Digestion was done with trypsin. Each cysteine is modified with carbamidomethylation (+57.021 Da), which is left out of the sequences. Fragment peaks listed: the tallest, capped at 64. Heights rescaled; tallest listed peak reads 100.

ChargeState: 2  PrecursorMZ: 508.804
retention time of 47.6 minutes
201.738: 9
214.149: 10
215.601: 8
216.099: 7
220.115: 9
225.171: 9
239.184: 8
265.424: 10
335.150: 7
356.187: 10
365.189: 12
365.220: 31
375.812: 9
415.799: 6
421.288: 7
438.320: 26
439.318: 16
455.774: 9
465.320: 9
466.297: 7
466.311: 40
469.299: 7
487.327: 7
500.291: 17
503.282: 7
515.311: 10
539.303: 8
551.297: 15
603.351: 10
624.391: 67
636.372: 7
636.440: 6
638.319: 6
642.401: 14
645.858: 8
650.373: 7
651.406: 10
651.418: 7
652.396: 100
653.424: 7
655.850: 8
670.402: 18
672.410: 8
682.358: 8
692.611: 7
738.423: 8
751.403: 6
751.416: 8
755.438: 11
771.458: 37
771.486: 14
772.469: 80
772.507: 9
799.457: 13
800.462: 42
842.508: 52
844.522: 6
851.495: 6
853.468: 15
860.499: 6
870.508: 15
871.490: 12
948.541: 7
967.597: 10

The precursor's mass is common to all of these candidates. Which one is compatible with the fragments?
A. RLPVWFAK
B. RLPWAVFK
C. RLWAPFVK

The peptide is RLPVWFAK (A).

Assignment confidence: 99%
Assignments:
  365.220 y3
  438.320 a4
  466.311 b4
  500.291 parent-NH3²⁺
  551.297 y4
  650.373 y5
  652.396 b5
  799.457 b6
  842.508 a7
  853.468 b7-NH3
  860.499 y7
  870.508 b7